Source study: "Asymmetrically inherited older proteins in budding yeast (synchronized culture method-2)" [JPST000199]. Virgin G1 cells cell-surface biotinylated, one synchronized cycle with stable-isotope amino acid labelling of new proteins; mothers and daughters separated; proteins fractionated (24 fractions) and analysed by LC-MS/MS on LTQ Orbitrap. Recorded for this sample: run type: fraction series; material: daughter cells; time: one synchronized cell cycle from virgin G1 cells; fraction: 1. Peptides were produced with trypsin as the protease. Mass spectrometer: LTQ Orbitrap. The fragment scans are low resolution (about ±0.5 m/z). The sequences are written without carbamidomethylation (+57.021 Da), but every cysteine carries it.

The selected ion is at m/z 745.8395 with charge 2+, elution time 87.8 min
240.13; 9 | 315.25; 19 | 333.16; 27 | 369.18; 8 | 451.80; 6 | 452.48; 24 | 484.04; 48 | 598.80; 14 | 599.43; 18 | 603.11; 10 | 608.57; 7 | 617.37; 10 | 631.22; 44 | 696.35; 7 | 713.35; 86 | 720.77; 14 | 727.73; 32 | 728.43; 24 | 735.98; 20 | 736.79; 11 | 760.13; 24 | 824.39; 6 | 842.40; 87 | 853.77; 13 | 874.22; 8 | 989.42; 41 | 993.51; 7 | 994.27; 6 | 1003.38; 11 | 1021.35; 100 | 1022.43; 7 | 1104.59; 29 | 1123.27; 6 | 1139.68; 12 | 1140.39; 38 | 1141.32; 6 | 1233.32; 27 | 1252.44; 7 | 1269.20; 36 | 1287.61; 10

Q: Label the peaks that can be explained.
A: [(1021.35, "b8-H2O"), (842.40, "y7"), (713.35, "y6"), (484.04, "b4-H2O"), (631.22, "b5-H2O"), (989.42, "y8"), (1104.59, "y9"), (1233.32, "y10"), (452.48, "y4"), (760.13, "b6-H2O"), (599.43, "y5"), (617.37, "y10++"), (240.13, "b2-H2O"), (874.22, "b7-H2O"), (369.18, "b3-H2O"), (696.35, "y6-NH3"), (824.39, "y7-H2O")]

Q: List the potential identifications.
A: EQEDFENFLEGK(+6.02)
Confidence in the match: 0.99

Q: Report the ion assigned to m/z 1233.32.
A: Ion: y10. m/z: 1233.32. Corresponds to the last 10 residues (EDFENFLEGK), charge 1+.